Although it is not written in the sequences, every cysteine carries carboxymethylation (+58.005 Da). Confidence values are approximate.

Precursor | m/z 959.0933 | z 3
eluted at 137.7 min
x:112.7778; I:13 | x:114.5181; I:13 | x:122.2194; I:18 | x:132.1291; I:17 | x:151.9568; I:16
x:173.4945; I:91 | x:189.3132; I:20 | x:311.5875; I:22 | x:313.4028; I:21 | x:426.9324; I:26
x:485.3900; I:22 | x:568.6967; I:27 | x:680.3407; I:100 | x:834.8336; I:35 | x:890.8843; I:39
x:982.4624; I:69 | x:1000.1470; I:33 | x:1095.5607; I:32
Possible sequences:
1. FLENFCHSLQCDNLLSSQPFSSSR: 60%
2. anything else: 40%
Precursor neutral mass: 2874.258 Da
Fragment ions:
- y(6), 680.3407
- y(9), 982.4624
- y(10), 1095.5607
- b(14) 2+, 890.8843

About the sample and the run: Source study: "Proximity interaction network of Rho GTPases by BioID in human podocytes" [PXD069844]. The material is from Homo sapiens. Conditions of this sample: material: immortalized podocytes, streptavidin pulldown; treatment: BioID bait Rac1; genotype: wild type. The protease here was trypsin. Source instrument: Orbitrap Fusion.